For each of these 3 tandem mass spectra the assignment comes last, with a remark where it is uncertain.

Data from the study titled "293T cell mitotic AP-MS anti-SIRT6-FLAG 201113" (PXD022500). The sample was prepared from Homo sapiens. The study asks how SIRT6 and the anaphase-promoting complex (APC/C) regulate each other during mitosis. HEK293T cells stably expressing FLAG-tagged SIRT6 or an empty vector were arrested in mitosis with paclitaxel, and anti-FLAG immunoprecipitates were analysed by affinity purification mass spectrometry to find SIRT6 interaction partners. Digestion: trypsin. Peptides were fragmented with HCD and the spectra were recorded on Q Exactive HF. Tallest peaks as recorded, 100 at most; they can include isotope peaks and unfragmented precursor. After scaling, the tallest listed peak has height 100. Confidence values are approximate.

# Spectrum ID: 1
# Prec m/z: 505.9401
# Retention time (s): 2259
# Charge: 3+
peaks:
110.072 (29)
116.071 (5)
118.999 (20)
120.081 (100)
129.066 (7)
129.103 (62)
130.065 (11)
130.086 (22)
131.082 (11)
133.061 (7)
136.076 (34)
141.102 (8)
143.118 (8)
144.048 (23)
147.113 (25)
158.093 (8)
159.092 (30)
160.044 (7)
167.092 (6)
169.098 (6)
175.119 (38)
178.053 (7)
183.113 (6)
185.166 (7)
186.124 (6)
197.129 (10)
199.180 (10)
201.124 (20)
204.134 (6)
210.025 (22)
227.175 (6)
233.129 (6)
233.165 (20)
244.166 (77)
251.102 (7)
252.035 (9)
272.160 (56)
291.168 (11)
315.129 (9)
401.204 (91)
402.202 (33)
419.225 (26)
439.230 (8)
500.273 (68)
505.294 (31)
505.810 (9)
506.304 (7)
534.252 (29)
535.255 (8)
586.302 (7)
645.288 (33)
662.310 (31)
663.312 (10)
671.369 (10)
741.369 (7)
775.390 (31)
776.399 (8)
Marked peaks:
147.113,y1 +K
291.168,y3 +GS
419.225,y4 +Q
534.252,y5 +D
662.310,y6 +Q
775.390,y7 +L
272.160,b2 +(cam)-TI
401.204,b3 +E
500.273,b4 +V
129.103,y1-H2O
130.086,y1-NH3
645.288,y6-NH3
131.082,a1
244.166,a2
535.255,y5 iso1
663.312,y6 iso1
776.399,y7 iso1
Candidate: (cam)-TIEVLQLQDQGSK, probability 0.70

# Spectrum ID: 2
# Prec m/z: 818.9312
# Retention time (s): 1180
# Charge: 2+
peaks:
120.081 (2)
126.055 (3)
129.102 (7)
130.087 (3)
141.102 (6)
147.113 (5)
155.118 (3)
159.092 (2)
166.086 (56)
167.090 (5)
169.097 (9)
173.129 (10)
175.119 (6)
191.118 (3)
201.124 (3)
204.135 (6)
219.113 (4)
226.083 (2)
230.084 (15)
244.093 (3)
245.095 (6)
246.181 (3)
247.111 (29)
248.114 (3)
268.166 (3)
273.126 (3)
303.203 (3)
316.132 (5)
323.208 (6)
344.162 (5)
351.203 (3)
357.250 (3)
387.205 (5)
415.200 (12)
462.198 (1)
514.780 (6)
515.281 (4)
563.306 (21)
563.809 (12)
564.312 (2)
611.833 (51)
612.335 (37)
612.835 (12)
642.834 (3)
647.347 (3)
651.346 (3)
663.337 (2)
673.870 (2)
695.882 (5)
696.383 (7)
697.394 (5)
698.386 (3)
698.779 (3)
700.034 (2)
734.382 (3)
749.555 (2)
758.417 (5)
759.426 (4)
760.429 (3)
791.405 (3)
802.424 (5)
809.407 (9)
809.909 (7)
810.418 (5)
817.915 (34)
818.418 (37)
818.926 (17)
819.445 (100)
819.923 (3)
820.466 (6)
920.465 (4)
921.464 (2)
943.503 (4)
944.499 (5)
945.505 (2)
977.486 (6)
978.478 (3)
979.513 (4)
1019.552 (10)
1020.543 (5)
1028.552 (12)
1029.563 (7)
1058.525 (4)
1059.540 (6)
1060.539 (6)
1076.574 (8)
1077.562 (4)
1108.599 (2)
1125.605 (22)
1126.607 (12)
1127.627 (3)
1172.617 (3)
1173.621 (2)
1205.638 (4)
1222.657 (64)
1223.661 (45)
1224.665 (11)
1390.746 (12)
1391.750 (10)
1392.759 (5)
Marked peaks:
147.113,y1 +K
246.181,y2 +V
1028.552,y8
514.780,y8^2
1125.605,y9 +P
563.306,y9^2
1222.657,y10 +P
611.833,y10^2
647.347,y11^2 +A
1390.746,y12 +P
695.882,y12^2
247.111,b2 +VM(ox)
344.162,b3 +P
415.200,b4 +A
129.102,y1-H2O
130.087,y1-NH3
1205.638,y10-NH3
351.203,b4-CH4SO
387.205,a4
818.926,precursor^2
141.102,internal PA-CO
169.097,internal PA
226.083,internal EN-H2O
244.093,internal EN
245.095,internal M(ox)P
316.132,internal M(ox)PA
159.092,immonium W
248.114,b2 iso1
515.281,y8^2 iso1
563.809,y9^2 iso1
564.312,y9^2 iso2
612.335,y10^2 iso1
612.835,y10^2 iso2
696.383,y12^2 iso1
1029.563,y8 iso1
1126.607,y9 iso1
1223.661,y10 iso1
1224.665,y10 iso2
1391.750,y12 iso1
1392.759,y12 iso2
Candidate: VM(ox)PAPPPK(cam)ENAWVK, probability 0.45; VM(ox)PAPPPKE(cam)NAWVK, probability 0.25
Localization is not certain.

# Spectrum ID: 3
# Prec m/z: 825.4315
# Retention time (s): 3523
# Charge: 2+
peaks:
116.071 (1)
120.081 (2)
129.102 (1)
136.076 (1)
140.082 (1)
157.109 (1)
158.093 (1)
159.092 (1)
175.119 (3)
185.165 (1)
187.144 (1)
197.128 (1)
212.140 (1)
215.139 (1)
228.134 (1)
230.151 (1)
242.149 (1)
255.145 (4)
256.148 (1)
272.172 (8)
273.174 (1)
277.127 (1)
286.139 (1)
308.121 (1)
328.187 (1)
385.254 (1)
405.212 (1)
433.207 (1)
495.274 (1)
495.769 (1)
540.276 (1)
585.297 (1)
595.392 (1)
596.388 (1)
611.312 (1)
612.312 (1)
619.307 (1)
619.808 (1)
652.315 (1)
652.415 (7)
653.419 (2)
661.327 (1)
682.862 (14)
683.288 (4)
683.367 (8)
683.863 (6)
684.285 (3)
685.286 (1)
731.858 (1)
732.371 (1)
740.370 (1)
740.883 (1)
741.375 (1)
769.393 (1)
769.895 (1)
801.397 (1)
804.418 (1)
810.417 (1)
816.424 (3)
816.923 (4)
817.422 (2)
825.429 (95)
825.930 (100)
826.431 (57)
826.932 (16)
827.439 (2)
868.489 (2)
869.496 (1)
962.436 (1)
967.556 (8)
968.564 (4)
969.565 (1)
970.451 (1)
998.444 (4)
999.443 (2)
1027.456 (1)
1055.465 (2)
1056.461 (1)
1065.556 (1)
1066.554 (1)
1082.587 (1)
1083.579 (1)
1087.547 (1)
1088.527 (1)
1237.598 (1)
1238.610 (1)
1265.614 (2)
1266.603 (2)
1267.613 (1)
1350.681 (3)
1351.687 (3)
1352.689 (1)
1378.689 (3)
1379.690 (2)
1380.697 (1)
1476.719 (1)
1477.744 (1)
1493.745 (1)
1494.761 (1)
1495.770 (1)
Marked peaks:
175.119,y1 +R
272.172,y2 +P
385.254,y3 +I
595.392,y5 +PL
652.415,y6 +G
868.489,y8 +SE
967.556,y9 +V
1082.587,y10 +D
740.370,y13^2 +D(na)FI
308.121,b3 +IGD(na)
998.444,b9
1055.465,b10 +G
1265.614,b12 +PL
1378.689,b13 +I
157.109,y1-H2O
158.093,y1-NH3
255.145,y2-NH3
1065.556,y10-NH3
731.858,y13-NH3^2
970.451,a9
816.424,precursor-H2O^2
816.923,precursor-NH3^2
825.429,precursor^2
328.187,internal IDV
120.081,immonium F
256.148,y2-NH3 iso1
273.174,y2 iso1
653.419,y6 iso1
817.422,precursor-NH3^2 iso1
825.930,precursor^2 iso1
826.431,precursor^2 iso2
826.932,precursor^2 iso3
869.496,y8 iso1
968.564,y9 iso1
969.565,y9 iso2
999.443,b9 iso1
1056.461,b10 iso1
1066.554,y10-NH3 iso1
1379.690,b13 iso1
1380.697,b13 iso2
Candidate: IGDFIDVSEGPLIPR and a sodium ion in place of a proton (+21.982 Da), position not fixed by the fragments, probability 0.90